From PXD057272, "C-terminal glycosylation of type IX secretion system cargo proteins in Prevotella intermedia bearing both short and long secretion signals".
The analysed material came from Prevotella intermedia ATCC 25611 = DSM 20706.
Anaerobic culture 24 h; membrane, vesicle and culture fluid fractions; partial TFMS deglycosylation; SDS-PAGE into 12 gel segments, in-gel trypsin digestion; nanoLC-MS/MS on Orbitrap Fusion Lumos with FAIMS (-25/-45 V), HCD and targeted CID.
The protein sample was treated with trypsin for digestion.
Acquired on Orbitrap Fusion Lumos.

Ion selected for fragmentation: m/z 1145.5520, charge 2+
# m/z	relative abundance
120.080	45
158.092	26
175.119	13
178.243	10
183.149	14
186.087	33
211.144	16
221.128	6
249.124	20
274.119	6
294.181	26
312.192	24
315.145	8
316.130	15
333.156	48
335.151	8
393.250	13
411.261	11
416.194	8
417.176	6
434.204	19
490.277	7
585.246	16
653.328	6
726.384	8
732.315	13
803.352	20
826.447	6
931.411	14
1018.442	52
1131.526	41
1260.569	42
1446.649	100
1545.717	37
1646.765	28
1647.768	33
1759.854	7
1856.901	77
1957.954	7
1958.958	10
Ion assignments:
175.12: y1 +R
335.15: y2 +C[Carbamidomethyl]
585.25: y4 +SY
732.32: y5 +F
803.35: y6 +A
931.41: y7 +Q
1018.44: y8 +S
1131.53: y9 +I
1260.57: y10 +E
1446.65: y11 +W
1545.72: y12 +V
1646.77: y13 +T
1759.85: y14 +L
1856.90: y15 +P
1957.95: y16 +T
186.09: b2 +NA
333.16: b3 +F
434.20: b4 +T
315.15: b3-H2O
316.13: b3-NH3
416.19: b4-H2O
417.18: b4-NH3
826.45: b8-H2O
158.09: a2
183.15: internal-PL-CO
211.14: internal-PL
221.13: internal-FT-CO
249.12: internal-FT
294.18: internal-TPL-H2O
312.19: internal-TPL
411.26: internal-PLTV
726.38: internal-PLTVWE
120.08: Imm-F
1647.77: y13 iso1
1958.96: y16 iso1
Proposed peptides: {"NAFTPLTVWEISQAFSYC[Carbamidomethyl]R": "firm"}
Modifications: carbamidomethylation on C18
Chemical formula: C105H152N26O30S
Precursor mass error: +0.3 ppm
Explained intensity: 95%
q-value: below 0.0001
Precursor neutral mass: 2289.089 Da